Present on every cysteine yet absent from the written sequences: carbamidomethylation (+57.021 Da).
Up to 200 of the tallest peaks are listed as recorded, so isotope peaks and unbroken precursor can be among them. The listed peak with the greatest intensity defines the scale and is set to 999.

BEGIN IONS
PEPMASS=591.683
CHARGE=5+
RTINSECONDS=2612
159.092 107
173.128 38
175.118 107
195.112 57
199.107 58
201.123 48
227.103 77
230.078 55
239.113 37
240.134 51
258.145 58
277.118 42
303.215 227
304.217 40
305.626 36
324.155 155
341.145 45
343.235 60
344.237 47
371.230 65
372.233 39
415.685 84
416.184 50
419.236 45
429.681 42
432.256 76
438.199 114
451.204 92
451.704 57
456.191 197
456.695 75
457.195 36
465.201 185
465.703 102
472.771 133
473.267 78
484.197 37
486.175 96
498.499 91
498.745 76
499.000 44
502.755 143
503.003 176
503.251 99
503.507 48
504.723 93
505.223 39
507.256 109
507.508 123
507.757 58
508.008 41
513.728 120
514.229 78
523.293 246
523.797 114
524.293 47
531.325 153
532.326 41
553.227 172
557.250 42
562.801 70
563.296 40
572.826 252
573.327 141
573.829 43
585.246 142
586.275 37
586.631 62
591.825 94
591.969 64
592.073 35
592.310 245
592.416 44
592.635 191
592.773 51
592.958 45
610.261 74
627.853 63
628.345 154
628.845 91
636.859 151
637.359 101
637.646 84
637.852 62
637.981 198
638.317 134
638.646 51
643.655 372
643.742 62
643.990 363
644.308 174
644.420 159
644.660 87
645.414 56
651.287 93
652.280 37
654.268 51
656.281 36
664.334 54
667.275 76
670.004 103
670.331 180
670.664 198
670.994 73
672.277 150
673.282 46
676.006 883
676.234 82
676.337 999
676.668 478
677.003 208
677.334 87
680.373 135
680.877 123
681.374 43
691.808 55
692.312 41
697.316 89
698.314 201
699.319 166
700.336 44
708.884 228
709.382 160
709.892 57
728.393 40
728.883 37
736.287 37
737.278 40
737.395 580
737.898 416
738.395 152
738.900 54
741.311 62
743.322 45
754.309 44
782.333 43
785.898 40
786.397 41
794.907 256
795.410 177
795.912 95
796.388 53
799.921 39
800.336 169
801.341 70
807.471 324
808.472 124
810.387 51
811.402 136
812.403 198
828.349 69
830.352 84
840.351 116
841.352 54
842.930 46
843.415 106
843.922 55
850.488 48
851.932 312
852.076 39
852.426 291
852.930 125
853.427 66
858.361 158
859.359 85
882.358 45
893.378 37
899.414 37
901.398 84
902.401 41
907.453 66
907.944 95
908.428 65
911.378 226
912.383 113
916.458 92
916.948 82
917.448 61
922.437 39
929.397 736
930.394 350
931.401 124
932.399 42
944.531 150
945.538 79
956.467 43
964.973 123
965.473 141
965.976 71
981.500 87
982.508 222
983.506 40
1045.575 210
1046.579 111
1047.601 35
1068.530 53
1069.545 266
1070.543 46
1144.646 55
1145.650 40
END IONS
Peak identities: 175.118 [y1 +R]; 303.215 [y2 +K]; 432.256 [y3 +E]; 531.325 [y4 +V]; 807.471 [y6 +YI]; 944.531 [y7 +H]; 472.771 [y7++]; 1045.575 [y8 +T]; 523.293 [y8++]; 1144.646 [y9 +V]; 572.826 [y9++]; 636.859 [y10++ +Q]; 680.373 [y11++ +S]; 708.884 [y12++ +G]; 737.395 [y13++ +G]; 794.907 [y14++ +D]; 851.932 [y15++ +N]; 916.458 [y16++ +E]; 964.973 [y17++ +P]; 643.655 [y17+++]; 676.006 [y18+++ +P]; 486.175 [b4]; 585.246 [b5 +V]; 672.277 [b6 +S]; 858.361 [b7 +W]; 429.681 [b7++]; 929.397 [b8 +A]; 465.201 [b8++]; 513.728 [b9++ +P]; 741.311 [b13++]; 627.853 [y10-H2O++]; 628.345 [y10-NH3++]; 728.393 [y13-H2O++]; 728.883 [y13-NH3++]; 785.898 [y14-H2O++]; 842.930 [y15-H2O++]; 843.415 [y15-NH3++]; 907.453 [y16-H2O++]; 907.944 [y16-NH3++]; 956.467 [y17-NH3++]; 654.268 [b6-H2O]; 840.351 [b7-H2O]; 911.378 [b8-H2O]; 456.191 [b8-H2O++]; 504.723 [b9-H2O++]; 557.250 [a5]; 901.398 [a8]; 173.128 [internal VT-CO]; 195.112 [internal PP]; 199.107 [internal PE-CO]; 201.123 [internal VT]; 227.103 [internal PE]; 230.078 [internal ND]; 239.113 [internal TH]; 240.134 [internal EK-H2O]; 258.145 [internal EK]; 324.155 [internal PPE]; 341.145 [internal PEN]; 438.199 [internal PPEN]; 484.197 [internal SCHV]; 553.227 [internal PPEND]; 159.092 [immonium W]; 304.217 [y2 iso1]; 456.695 [b8-H2O++ iso1]; 457.195 [b8-H2O++ iso2]; 465.703 [b8++ iso1]; 505.223 [b9-H2O++ iso1]; 514.229 [b9++ iso1]; 523.797 [y8++ iso1]; 524.293 [y8++ iso2]; 532.326 [y4 iso1]; 573.327 [y9++ iso1]; 573.829 [y9++ iso2]; 628.845 [y10-NH3++ iso1]; 637.359 [y10++ iso1]; 643.990 [y17+++ iso1]; 673.282 [b6 iso1]; 676.337 [y18+++ iso1]; 676.668 [y18+++ iso2]; 677.003 [y18+++ iso3]; 680.877 [y11++ iso1]; 681.374 [y11++ iso2]; 709.382 [y12++ iso1]; 737.898 [y13++ iso1]; 738.395 [y13++ iso2]; 738.900 [y13++ iso3]; 786.397 [y14-H2O++ iso1]; 795.410 [y14++ iso1]; 795.912 [y14++ iso2]; 808.472 [y6 iso1]; 841.352 [b7-H2O iso1]; 843.922 [y15-NH3++ iso1]; 852.426 [y15++ iso1]; 852.930 [y15++ iso2]; 853.427 [y15++ iso3]; 859.359 [b7 iso1]; 902.401 [a8 iso1]; 912.383 [b8-H2O iso1]; 930.394 [b8 iso1]; 931.401 [b8 iso2]; 932.399 [b8 iso3]; 945.538 [y7 iso1]; 965.473 [y17++ iso1]; 965.976 [y17++ iso2]; 1046.579 [y8 iso1]; 1145.650 [y9 iso1]
First choice: TSCHVSWAPPENDGGSQVTHYIVEKR - almost certain
Mods: only the fixed ones
Theoretical neutral mass: 2953.3777 Da
Intensity explained: 67%
Taxon: Mus musculus
Neutral mass: 2953.379 Da

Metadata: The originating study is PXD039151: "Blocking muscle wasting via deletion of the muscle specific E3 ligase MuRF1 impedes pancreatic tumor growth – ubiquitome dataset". Sample origin: Mus musculus. enzyme=trypsin. Spectra were acquired by HCD fragmentation; the instrument was Orbitrap Fusion Lumos.